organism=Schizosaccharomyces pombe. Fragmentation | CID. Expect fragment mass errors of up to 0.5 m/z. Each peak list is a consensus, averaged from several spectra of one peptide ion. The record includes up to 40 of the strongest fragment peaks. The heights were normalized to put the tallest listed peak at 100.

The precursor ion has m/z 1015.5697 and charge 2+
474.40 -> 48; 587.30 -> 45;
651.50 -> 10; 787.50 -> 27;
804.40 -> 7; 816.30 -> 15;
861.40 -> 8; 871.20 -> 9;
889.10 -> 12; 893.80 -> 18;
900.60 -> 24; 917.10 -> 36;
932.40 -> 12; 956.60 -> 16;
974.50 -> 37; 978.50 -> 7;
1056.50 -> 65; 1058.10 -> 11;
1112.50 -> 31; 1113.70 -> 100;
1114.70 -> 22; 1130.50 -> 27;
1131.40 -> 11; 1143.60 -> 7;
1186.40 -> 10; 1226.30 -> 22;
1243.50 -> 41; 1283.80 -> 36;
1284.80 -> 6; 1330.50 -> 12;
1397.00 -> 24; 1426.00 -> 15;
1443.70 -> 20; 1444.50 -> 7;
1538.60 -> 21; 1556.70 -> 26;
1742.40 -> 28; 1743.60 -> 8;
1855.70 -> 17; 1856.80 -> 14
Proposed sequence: VFEEELGIGGVISLLWLR
P(correct): 99%
Molecular formula: C96H152N22O26 | Explained intensity: 76% | Cleavages seen: 10 of 17
Annotation:
y3 474.40
y4 587.30
y6 787.50
b7 804.40
y7 900.60
b8 917.10
b9-H2O 956.60
b9 974.50
y9 1056.50
b11-H2O 1112.50
y10 1113.70
y10 M+1 1114.70
b11 1130.50
b11 M+1 1131.40
b12 1243.50
y12 1283.80
y12 M+1 1284.80
b13 1330.50
y13 1397.00
b14 1443.70
b14 M+1 1444.50
b15-H2O 1538.60
b15 1556.70